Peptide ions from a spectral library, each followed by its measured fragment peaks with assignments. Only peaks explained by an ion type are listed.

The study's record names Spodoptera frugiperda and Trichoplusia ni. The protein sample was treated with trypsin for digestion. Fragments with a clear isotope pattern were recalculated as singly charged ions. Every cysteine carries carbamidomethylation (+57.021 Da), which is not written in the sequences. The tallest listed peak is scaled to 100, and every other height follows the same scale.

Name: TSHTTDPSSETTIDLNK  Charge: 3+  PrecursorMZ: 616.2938
643.271	100 b6+
703.400	51 y6+
489.265	43 y4+
602.352	43 y5+
804.452	42 y7+
129.102	26 y1-H2O+
625.260	25 b6-H2O+
261.156	23 y2+
374.239	21 y3+
147.112	12 y1+
501.762	10 y9-H2O++
933.489	9 y8+
1020.508	9 y9+
330.167	8 internal TID
326.146	8 b3+
809.332	8 b8-H2O+
528.244	8 b5+
185.091	8 internal PS
1319.649	8 y12+
370.663	8 b7++
427.194	7 b4+
217.083	7 internal TD
244.129	7 y2-NH3+
189.087	7 b2+
357.215	7 y3-NH3+
199.072	6 internal TD-H2O
157.096	5 internal PS-CO
Reliability: high, 99%

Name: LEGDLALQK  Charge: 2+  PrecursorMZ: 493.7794
744.433	100 y7+
215.139	63 a2+
873.469	52 y8+
243.134	25 b2+
572.378	18 y5+
357.178	16 internal GDLA
275.172	16 y2+
855.459	15 y8-H2O+
388.256	15 y3+
459.294	12 y4+
258.145	11 y2-NH3+
257.161	8 y2-H2O+
147.113	8 y1+
286.140	7 internal GDL
687.403	5 y6+
599.306	5 b6+
442.269	5 y4-NH3+
129.103	4 y1-H2O+
397.174	4 b4-H2O+
242.151	4 internal LQ
415.183	3 b4+
130.087	3 y1-NH3+
300.156	3 b3+
185.129	2 internal LA
302.098	2 internal EGD
Reliability: high, 99%

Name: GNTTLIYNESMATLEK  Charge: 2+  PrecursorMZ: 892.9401
1298.630	100 y11+
1185.560	78 y10+
1022.472	41 y9+
1411.708	37 y12+
356.156	34 b4-H2O+
490.288	31 y4+
561.321	18 y5+
172.072	18 b2+
908.449	11 y8+
469.241	11 b5-H2O+
389.237	11 y3+
255.108	10 b3-H2O+
487.257	8 b5+
136.076	8 imm. Y
216.098	8 internal NT
129.102	7 y1-H2O+
Reliability: high, 99%